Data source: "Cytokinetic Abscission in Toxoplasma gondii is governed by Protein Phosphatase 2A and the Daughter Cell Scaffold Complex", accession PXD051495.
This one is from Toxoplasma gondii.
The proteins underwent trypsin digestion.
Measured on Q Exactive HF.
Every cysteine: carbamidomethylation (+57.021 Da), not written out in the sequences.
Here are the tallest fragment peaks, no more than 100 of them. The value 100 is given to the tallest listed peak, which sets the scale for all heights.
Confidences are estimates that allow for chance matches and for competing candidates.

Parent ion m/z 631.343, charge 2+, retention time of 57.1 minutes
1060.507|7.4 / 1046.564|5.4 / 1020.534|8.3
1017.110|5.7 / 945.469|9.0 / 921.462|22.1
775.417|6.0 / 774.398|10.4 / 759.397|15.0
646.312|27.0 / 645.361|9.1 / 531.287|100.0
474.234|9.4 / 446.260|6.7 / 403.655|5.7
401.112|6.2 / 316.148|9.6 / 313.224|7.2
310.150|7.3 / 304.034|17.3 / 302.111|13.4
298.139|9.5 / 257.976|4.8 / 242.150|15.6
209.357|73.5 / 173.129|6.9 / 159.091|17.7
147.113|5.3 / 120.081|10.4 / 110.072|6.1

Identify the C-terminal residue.
Lysine, symbol K.

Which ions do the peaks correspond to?
| m/z | ion |
|---|---|
| 147.113 | y1 +K |
| 446.260 | y4 +LGE |
| 645.361 | y6 +AQ |
| 774.398 | y7 +E |
| 921.462 | y8 +F |
| 1020.534 | y9 +V |
| 242.150 | b3 +AGL |
| 316.148 | y3-NH3 |
| 120.081 | imm. F |

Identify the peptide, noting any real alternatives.
AGLVFEAQLGEK (almost certain)

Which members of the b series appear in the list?
b3.

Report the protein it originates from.
Uncharacterized protein (TGME49_307810, S8EQQ8), residues 397 to 408.

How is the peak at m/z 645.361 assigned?
m/z 645.361 = y6; the last 6 residues (AQLGEK), charge 1+.